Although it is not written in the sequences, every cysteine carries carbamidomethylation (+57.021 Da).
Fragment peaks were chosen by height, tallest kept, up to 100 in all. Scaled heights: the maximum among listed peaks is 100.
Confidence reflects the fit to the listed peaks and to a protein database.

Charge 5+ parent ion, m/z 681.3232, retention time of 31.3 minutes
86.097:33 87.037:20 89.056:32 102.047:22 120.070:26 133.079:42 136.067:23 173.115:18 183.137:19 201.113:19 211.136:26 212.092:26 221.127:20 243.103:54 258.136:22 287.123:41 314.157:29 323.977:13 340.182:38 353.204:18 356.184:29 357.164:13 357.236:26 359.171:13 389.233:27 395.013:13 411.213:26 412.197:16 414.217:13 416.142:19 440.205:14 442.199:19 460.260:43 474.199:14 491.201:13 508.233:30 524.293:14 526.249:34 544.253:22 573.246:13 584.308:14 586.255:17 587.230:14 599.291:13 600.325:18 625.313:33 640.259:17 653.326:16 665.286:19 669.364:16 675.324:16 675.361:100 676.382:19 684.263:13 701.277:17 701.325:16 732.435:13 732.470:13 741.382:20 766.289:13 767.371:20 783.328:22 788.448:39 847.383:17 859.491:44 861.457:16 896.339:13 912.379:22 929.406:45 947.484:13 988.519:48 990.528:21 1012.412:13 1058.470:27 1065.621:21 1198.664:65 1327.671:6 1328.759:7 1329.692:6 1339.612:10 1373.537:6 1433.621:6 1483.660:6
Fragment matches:
mz,ion
86.097,L/I immonium
359.171,internal-PNF
389.233,y3
440.205,b4-NH3
442.199,internal-NNNV
675.361,y6
788.448,y7
859.491,y8
988.519,y9
1058.470,b11
1198.664,y11
Top candidate: NQLTSVGDEGGFAPNFNNNVEPLEAISQAIEK [low, 60%]

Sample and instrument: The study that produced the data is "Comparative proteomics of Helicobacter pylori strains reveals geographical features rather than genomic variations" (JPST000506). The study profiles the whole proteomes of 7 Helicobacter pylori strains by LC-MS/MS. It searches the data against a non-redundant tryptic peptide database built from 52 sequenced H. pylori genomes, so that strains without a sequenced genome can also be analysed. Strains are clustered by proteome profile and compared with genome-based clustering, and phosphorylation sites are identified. Experimental condition: organism: Helicobacter pylori. Proteolysis was carried out with trypsin.